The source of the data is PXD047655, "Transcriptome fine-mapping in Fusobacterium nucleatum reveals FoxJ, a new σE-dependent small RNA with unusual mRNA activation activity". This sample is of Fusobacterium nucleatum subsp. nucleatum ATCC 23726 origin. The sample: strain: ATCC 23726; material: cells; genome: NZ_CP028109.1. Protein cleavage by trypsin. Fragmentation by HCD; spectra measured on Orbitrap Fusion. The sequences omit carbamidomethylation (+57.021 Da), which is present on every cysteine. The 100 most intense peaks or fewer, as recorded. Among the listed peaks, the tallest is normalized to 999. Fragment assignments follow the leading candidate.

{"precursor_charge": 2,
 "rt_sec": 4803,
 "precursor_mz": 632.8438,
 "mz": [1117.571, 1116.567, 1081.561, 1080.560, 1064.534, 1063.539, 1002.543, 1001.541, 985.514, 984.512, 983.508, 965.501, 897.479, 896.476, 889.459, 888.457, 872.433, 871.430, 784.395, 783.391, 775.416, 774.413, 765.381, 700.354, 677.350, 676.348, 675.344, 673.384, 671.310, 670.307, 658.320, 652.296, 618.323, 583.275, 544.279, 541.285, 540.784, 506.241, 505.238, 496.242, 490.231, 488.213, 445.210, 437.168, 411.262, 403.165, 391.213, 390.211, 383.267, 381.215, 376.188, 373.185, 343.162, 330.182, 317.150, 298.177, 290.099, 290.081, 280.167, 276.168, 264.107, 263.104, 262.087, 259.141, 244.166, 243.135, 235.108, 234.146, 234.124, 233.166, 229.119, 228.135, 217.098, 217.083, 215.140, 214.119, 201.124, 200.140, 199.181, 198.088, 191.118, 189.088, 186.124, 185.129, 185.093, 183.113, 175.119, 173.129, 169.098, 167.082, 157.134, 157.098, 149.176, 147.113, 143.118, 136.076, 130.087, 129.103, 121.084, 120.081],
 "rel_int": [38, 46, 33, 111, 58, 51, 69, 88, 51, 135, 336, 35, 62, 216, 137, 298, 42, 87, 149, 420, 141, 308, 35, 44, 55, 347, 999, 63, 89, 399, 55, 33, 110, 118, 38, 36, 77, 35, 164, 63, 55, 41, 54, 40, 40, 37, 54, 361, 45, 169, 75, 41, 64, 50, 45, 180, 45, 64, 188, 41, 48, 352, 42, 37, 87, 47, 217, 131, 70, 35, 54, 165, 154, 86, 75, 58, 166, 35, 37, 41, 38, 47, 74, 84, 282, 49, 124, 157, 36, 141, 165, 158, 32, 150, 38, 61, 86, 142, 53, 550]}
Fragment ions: immonium F = 120.08; immonium F 13C = 121.08; y1-H2O = 129.10; y1-NH3 = 130.09; y1 = 147.11; a2 = 157.13; b2 = 185.13; y2 = 234.15; int(PSI-H2O) = 280.17; int(SSD) = 290.10; int(PSI) = 298.18; y3 = 381.22; int(PSIL) = 411.26; int(SSDF) = 437.17; y4 = 496.24; y10++ = 540.78; y10++ 13C = 541.29; y5 = 583.28; y6-H2O = 652.30; y6 = 670.31; y6 13C = 671.31; y7-H2O = 765.38; y7 = 783.39; y7 13C = 784.40; y8 = 896.48; y8 13C = 897.48; y9-H2O = 965.50; y9 = 983.51; y9 13C = 984.51; y9 13C2 = 985.51; y10-NH3 = 1063.54; y10-NH3 13C = 1064.53; y10 = 1080.56; y10 13C = 1081.56
Ranked matches:
  IAPSILSSDFSK	0.99
Mods: none
Matched intensity: 38%
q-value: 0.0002
Protein match: Ribulose-phosphate 3-epimerase (rpe, D5RAU4)
Location: 7-18
Taxon: Fusobacterium nucleatum
Precursor neutral mass: 1263.673 Da
Order not shown by the fragments: I1-A2
Another precursor seems to contribute: FDLNVGIDNTR, 2+, precursor 632.32. Ions: y1 = 175.12; b2 = 263.10; y2 = 276.17; b3 = 376.19; y3 = 390.21; b4 = 490.23; y4 = 505.24; y5 = 618.32; y6 = 675.34; y7 = 774.41; y8 = 888.46; y9 = 1001.54; y10 = 1116.57